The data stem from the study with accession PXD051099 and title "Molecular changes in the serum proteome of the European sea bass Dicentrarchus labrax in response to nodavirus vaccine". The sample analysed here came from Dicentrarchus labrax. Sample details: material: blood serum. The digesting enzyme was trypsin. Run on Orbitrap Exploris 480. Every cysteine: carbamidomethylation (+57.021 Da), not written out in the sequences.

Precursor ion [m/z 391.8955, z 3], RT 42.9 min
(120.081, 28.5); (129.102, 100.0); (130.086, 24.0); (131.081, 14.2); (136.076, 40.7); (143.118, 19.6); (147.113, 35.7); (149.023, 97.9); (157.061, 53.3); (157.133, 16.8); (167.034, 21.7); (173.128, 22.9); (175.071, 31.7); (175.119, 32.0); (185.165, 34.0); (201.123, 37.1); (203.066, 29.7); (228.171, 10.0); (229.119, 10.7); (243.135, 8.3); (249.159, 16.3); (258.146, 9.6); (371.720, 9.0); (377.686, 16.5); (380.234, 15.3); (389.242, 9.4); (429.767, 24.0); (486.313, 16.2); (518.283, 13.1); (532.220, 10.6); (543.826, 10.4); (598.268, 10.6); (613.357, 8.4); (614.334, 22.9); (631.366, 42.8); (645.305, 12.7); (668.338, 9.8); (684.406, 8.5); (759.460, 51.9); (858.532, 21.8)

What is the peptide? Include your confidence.
SDIVKLELEK
How sure: confident, 99%

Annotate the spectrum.
129.102 [y1-H2O], 130.086 [y1-NH3], 147.113 [y1], 175.071 [a2], 203.066 [b2], 258.146 [y2-H2O], 371.720 [y6-NH3++], 380.234 [y6++], 389.242 [y3], 429.767 [y7++], 486.313 [y8++], 518.283 [y4], 543.826 [y9++], 613.357 [y5-H2O], 614.334 [y5-NH3], 631.366 [y5], 759.460 [y6], 858.532 [y7]